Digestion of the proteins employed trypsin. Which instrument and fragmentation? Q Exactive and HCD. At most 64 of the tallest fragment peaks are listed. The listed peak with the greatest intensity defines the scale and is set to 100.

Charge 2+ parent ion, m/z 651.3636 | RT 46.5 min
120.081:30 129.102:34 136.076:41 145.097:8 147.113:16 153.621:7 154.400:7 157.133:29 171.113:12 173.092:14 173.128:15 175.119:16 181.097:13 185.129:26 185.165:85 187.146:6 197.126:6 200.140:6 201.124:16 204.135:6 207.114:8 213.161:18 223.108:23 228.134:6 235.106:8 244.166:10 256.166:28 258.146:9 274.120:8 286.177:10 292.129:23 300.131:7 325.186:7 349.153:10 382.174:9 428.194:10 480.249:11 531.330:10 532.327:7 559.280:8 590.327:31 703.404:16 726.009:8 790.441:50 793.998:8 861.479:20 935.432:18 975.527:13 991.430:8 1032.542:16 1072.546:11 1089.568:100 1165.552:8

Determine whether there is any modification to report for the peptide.
Nope.

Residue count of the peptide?
It has 13 residues.

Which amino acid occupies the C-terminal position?
R, that is, arginine.

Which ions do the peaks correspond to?
175.119 (y1), 590.327 (y5), 703.404 (y6), 790.441 (y7), 861.479 (y8), 975.527 (y9), 1032.542 (y10), 1089.568 (y11), 213.161 (b2), 1072.546 (y11-17), 185.165 (a2), 171.113 (int(IG)), 173.128 (int(SI-28)), 201.124 (int(SI)), 228.134 (int(IGG)), 300.131 (int(GGNA))

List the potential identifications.
VIGGNASISQSIR, 0.99

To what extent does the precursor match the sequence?
The calculated m/z comes out at 651.3622, for an error of +2.1 ppm.

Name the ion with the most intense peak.
m/z 1089.568 is assigned as y11, that is, the last 11 residues (GGNASISQSIR), charge 1+.

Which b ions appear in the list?
b2.